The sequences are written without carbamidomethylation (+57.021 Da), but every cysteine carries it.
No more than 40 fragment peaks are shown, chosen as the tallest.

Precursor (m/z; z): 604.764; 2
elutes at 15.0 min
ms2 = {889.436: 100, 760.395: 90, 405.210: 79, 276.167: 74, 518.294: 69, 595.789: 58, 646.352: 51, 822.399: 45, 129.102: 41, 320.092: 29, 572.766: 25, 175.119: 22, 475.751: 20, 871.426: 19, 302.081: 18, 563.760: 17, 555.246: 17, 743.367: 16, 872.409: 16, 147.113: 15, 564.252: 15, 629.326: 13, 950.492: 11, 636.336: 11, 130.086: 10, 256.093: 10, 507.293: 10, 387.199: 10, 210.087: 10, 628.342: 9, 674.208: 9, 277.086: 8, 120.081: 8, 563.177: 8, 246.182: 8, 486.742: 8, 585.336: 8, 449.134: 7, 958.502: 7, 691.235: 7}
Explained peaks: 175.119 y1 +R, 276.167 y2 +T, 405.210 y3 +E, 518.294 y4 +I, 646.352 y5 +Q, 760.395 y6 +N, 889.436 y7 +E, 320.092 b3 +DGM[Oxidation], 449.134 b4 +E, 563.177 b5 +N, 691.235 b6 +Q, 387.199 y3-H2O, 628.342 y5-H2O, 629.326 y5-NH3, 743.367 y6-NH3, 871.426 y7-H2O, 872.409 y7-NH3, 256.093 b3-CH4SO, 302.081 b3-H2O, 674.208 b6-NH3, 572.766 prec-CH4SO++, 277.086 internal M[Oxidation]E
Rank 1: DGM[Oxidation]ENQIETR
Confidence in the match: secure
Molecular formula: C46H77N15O21S; Calculated monoisotopic mass: 1207.5139 Da; Bond coverage: 7 of 9; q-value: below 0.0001; Source protein: Protein ABA DEFICIENT 4 (KIW84_036227, A0A9D5B3F8); Stretches of unproven order: D1-M3

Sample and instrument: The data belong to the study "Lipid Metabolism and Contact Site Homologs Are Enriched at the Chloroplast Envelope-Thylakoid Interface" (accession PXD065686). Species of origin: Lathyrus oleraceus. Recorded for this sample: material: chloroplast membrane fraction; extract: sucrose gradient membrane fraction, in-gel tryptic digest. Proteins were cut into peptides with trypsin. For these measurements the instrument was Orbitrap Eclipse.